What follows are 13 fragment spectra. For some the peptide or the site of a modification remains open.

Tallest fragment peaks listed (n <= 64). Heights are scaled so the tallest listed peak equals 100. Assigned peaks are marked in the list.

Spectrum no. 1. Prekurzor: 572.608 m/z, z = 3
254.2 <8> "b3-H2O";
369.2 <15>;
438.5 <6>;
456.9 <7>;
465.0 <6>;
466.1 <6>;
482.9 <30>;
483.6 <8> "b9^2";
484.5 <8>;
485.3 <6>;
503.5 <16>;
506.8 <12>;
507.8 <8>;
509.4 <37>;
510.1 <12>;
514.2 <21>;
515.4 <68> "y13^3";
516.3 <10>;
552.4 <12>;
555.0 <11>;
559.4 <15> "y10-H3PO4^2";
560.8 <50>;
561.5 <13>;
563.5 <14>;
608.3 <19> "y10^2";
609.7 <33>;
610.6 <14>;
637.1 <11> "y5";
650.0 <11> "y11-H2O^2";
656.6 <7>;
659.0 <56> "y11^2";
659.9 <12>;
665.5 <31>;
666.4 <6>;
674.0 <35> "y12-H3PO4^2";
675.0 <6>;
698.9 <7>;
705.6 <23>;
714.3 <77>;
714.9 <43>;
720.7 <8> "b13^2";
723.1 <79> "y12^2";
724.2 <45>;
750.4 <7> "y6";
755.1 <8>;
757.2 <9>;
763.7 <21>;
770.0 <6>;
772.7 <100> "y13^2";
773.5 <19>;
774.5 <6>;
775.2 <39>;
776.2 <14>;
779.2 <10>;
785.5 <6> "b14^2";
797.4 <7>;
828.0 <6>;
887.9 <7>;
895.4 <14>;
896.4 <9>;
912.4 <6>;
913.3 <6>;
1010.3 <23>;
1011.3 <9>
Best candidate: ATVQTLQHSLS[Phospho]GHEK
Reliability: high, 95%
Not ruled out: none

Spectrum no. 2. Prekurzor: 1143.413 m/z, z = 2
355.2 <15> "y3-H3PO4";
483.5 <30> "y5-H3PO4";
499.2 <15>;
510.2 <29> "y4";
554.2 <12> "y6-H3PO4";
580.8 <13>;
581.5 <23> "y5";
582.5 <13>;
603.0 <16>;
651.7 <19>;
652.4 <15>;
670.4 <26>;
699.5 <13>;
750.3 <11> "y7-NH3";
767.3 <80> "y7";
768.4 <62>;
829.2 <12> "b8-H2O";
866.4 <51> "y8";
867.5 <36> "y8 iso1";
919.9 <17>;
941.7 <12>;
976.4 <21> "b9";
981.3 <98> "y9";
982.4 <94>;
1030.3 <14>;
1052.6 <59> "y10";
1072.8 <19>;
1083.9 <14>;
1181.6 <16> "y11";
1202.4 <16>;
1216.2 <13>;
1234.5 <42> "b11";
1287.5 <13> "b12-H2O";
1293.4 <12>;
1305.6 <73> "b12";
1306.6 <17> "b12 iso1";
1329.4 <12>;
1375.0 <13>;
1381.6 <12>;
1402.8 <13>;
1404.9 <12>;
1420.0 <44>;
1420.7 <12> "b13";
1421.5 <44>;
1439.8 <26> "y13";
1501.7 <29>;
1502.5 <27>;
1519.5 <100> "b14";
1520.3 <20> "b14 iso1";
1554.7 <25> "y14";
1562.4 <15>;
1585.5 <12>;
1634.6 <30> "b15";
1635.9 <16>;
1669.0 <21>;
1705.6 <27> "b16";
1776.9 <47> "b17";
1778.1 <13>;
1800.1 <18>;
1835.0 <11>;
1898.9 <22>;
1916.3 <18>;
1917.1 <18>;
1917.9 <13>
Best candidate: ADGDEDEDEEEADVDAAGT[Phospho]PR
Reliability: very high, 99%
Not ruled out: none

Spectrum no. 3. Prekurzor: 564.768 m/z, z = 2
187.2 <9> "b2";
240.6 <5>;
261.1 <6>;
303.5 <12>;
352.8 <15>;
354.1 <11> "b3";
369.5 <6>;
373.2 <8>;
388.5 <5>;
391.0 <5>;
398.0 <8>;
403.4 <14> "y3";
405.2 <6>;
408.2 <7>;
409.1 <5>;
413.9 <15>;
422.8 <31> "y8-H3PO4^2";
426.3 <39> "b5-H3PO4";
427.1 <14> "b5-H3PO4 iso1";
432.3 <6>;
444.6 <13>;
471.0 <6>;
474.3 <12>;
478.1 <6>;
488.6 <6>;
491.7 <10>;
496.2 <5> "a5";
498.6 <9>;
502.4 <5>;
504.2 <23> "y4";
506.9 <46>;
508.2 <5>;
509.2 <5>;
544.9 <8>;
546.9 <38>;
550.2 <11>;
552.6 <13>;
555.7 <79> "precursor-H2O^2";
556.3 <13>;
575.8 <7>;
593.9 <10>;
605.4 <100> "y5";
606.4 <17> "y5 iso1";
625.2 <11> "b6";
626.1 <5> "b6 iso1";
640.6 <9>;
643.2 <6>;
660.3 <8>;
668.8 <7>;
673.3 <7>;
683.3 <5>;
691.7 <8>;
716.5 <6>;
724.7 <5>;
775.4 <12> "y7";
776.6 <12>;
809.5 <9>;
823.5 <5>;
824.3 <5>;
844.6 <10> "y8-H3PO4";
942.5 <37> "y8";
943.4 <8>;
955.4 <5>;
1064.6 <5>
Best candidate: SVS[Phospho]GLTTLDR
Reliability: very high, 98%
Not ruled out: none

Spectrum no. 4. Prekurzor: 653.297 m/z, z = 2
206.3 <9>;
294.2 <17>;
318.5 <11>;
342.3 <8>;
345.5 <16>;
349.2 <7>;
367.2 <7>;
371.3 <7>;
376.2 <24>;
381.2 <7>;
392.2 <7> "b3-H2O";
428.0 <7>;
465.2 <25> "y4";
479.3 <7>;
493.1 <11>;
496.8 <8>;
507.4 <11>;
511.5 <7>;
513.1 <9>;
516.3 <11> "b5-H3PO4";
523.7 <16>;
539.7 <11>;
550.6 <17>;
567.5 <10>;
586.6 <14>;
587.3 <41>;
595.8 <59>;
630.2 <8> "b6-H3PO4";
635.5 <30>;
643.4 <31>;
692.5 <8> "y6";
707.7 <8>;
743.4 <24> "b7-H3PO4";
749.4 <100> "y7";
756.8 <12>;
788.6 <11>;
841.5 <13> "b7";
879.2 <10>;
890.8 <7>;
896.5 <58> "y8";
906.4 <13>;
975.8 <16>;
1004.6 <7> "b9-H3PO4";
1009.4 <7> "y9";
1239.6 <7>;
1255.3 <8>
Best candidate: [Acetyl]-S[Phospho]SLFGNLFNGK
Reliability: moderate, 75%
Not ruled out: [Acetyl]-SS[Phospho]LFGNLFNGK, very low, 25%

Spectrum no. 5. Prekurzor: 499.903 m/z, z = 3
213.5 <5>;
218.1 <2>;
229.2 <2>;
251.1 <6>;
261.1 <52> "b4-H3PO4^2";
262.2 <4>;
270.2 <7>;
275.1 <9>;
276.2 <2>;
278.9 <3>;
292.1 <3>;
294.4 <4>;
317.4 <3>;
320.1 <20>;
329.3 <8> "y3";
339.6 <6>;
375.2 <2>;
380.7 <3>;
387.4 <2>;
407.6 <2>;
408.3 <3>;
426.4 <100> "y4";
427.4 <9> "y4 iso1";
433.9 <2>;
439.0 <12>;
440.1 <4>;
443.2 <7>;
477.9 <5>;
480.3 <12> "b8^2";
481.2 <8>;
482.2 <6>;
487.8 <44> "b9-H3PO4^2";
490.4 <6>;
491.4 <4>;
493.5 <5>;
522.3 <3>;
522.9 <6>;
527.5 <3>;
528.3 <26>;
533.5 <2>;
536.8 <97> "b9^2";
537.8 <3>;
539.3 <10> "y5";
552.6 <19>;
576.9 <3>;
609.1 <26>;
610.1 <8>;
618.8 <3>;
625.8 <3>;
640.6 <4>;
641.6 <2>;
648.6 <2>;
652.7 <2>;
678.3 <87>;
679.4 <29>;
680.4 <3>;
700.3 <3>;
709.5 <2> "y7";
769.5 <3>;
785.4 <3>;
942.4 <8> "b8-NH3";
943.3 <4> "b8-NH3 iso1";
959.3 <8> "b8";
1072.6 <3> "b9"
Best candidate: QRS[Phospho]S[Phospho]GLGLLPPGR
Reliability: very high, 99%
Not ruled out: none

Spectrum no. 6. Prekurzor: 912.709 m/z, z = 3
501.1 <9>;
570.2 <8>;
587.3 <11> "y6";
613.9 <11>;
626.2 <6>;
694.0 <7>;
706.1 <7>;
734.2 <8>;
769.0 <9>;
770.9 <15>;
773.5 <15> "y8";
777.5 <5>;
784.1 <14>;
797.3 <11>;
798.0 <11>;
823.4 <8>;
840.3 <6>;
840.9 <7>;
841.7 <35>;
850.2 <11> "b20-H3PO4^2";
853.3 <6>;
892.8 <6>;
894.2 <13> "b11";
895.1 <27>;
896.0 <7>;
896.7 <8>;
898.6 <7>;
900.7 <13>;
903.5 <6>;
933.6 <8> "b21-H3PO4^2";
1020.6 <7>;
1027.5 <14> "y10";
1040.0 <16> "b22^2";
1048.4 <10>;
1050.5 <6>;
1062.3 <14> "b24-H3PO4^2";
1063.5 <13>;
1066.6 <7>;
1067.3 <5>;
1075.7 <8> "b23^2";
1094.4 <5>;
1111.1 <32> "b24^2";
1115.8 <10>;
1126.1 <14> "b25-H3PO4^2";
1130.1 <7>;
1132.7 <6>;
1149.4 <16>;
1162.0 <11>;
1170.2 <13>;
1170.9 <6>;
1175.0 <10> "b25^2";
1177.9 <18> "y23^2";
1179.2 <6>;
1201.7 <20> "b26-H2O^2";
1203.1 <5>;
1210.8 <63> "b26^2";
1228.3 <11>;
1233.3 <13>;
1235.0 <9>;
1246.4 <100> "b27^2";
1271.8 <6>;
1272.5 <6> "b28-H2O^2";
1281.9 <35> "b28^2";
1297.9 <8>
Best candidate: GPGGGGTS[Phospho]AGDNLETTSVASS[Phospho]DAAQAAAR
Reliability: very low, 10%
Not ruled out: GPGGGGTSAGDNLETTS[Phospho]VASS[Phospho]DAAQAAAR, very low, 10%; GPGGGGTS[Phospho]AGDNLETTSVAS[Phospho]SDAAQAAAR, very low, 5%; GPGGGGTSAGDNLETT[Phospho]SVASS[Phospho]DAAQAAAR, very low, 5%

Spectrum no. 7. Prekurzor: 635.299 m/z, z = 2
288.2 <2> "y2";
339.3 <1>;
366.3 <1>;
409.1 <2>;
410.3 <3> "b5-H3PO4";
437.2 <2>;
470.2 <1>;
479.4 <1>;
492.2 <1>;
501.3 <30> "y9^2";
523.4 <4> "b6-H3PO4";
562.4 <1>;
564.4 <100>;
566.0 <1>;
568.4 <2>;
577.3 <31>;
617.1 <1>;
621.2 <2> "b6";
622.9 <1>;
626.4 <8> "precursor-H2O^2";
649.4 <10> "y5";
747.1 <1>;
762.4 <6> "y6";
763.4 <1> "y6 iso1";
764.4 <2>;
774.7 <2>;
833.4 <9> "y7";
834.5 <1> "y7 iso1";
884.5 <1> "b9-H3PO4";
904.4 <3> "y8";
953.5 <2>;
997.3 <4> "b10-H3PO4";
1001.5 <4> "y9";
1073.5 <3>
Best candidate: S[Phospho]TPAALDM[Oxidation]VLR
Reliability: low, 55%
Not ruled out: ST[Phospho]PAALDM[Oxidation]VLR, low, 45%

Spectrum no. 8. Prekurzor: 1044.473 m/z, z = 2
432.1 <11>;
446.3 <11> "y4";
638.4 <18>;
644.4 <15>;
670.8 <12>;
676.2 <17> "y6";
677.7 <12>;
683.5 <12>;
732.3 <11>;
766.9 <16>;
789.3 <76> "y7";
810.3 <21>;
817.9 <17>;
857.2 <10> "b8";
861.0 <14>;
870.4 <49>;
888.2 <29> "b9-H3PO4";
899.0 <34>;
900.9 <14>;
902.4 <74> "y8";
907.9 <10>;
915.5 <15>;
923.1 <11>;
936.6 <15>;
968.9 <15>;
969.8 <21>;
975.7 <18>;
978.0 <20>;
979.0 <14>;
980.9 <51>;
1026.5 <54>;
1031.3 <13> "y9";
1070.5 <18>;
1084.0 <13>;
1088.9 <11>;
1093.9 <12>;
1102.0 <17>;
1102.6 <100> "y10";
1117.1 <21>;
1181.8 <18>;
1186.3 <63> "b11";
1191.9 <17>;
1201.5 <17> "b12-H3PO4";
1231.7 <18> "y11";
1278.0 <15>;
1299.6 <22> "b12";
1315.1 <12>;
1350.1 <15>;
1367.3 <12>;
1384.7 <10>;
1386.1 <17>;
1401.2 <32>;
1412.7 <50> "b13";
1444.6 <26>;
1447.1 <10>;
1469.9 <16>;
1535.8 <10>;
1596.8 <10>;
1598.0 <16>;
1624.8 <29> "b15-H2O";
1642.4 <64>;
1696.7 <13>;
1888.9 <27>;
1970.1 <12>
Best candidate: AADLFTS[Phospho]AEAELLTEALQD
Reliability: low, 50%
Not ruled out: AADLFT[Phospho]SAEAELLTEALQD, low, 40%

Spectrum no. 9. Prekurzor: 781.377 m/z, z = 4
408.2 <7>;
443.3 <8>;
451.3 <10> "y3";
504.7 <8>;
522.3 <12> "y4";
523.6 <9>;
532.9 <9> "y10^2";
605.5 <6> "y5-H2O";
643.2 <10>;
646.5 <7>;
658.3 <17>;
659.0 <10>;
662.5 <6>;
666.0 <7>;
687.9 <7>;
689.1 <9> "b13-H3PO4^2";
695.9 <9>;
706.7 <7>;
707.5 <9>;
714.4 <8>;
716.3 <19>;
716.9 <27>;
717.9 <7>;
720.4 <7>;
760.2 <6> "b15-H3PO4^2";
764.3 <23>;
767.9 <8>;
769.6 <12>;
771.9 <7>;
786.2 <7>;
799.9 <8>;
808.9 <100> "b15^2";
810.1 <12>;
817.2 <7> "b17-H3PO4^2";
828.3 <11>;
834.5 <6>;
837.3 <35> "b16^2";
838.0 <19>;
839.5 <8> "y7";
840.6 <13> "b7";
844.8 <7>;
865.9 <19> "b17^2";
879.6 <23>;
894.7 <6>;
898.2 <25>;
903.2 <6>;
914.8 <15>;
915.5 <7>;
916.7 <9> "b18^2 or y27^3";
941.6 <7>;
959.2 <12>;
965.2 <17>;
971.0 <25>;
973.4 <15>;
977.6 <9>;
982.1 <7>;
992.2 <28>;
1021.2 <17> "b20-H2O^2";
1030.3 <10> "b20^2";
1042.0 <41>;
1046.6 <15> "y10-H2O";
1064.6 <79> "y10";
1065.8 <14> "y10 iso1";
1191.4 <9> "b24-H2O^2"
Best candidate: IVYS[Phospho]PSLEHIALAAAGGTNLPGADTTAEM[Oxidation]R
Reliability: moderate, 70%
Not ruled out: IVYSPS[Phospho]LEHIALAAAGGTNLPGADTTAEM[Oxidation]R, very low, 15%

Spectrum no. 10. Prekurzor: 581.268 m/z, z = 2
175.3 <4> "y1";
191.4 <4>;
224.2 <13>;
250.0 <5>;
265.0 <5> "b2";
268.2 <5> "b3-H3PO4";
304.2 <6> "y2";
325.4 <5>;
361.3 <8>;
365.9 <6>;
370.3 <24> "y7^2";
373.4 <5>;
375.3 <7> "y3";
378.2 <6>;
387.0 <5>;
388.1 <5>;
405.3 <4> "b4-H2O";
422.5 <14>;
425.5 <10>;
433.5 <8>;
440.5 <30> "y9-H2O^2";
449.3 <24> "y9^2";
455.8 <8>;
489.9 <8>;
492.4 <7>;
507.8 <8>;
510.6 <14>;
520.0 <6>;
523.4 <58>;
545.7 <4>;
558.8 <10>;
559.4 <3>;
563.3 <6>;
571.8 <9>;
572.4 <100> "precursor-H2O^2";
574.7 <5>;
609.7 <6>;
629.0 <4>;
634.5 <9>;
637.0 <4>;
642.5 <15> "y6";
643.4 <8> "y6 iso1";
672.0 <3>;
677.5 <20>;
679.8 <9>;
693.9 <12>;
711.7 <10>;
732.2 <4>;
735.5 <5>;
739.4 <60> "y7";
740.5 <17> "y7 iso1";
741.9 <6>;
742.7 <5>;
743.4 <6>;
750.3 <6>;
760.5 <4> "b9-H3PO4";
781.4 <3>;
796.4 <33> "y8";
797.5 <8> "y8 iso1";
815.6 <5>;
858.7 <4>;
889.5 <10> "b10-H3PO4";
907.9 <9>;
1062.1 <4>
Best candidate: S[Phospho]PTGPPGLAER
Reliability: very high, 98%
Not ruled out: none

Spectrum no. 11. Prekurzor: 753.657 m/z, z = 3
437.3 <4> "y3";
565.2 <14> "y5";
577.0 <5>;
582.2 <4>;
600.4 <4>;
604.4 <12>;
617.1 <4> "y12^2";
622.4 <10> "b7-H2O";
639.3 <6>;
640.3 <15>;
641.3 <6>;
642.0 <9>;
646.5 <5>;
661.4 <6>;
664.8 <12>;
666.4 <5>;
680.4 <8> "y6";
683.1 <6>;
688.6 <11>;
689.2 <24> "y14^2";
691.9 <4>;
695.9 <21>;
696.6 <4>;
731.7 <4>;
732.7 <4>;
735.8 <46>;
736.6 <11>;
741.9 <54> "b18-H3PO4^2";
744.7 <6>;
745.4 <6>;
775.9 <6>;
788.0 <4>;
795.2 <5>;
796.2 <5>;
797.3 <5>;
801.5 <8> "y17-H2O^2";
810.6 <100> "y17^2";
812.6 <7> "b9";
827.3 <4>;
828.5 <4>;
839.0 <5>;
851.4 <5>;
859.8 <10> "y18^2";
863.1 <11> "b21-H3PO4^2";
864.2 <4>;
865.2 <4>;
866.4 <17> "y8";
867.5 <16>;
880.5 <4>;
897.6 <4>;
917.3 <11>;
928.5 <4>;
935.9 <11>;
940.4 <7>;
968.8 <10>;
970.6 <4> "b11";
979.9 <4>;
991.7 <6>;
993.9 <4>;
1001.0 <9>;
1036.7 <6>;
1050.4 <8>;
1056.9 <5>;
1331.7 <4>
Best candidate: ASTPALVTAASGGGT[Phospho]AADDGADM[Oxidation]R
Reliability: low, 55%
Not ruled out: ASTPALVTAAS[Phospho]GGGTAADDGADM[Oxidation]R, very low, 35%; ASTPALVT[Phospho]AASGGGTAADDGADM[Oxidation]R, very low, 5%

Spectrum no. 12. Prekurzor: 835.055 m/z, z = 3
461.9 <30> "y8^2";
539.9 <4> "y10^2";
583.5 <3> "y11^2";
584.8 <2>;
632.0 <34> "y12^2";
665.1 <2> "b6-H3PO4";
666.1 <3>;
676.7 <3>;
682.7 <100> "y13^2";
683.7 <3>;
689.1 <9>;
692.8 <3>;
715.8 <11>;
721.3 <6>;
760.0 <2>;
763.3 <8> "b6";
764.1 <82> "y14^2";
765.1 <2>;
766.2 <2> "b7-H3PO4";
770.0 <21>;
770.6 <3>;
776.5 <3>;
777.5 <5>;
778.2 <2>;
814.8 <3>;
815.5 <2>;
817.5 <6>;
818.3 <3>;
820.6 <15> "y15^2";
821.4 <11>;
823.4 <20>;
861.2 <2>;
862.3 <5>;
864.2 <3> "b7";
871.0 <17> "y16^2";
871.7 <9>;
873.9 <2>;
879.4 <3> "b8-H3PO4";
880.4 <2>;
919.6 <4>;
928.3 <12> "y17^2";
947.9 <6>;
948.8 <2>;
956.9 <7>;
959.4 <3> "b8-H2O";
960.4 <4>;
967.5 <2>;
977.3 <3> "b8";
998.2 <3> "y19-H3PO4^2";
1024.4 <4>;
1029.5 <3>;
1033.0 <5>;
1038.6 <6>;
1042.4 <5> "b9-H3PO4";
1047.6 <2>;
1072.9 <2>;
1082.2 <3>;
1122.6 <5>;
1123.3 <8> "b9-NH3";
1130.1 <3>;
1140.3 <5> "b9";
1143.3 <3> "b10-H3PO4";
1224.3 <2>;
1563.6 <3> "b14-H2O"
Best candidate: GWS[Phospho]T[Phospho]GNTLYTPSGVPIQRPGVR
Reliability: high, 95%
Not ruled out: none

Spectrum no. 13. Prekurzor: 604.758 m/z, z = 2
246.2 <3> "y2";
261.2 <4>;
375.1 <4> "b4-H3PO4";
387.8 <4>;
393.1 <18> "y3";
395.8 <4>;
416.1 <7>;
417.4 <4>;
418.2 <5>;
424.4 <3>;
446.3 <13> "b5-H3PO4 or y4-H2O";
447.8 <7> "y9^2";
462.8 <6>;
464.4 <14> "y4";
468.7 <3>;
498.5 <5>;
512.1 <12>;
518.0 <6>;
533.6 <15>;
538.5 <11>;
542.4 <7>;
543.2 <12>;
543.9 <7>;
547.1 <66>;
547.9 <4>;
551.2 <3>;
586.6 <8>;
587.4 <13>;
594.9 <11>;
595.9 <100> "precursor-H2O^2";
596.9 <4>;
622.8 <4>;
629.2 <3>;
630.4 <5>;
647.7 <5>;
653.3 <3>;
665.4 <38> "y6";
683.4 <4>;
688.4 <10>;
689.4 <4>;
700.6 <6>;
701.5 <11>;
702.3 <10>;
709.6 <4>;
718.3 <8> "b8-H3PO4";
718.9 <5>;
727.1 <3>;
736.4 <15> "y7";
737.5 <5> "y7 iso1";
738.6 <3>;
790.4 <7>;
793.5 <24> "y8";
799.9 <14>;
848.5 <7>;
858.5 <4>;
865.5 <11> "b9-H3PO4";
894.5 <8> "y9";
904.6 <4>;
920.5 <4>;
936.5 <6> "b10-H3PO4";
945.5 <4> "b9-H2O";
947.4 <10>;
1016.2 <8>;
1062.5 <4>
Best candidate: S[Phospho]FTGANSAFAR
Reliability: very high, 99%
Not ruled out: none

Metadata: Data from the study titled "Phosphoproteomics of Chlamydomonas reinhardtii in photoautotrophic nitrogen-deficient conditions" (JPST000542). Phosphopeptide-enriched digests of Chlamydomonas cells analysed by LC-MS/MS on an LTQ Orbitrap. Proteins were digested with trypsin. Spectrometer: LTQ Orbitrap. Fragment masses are of low resolution, good to about 0.5 m/z.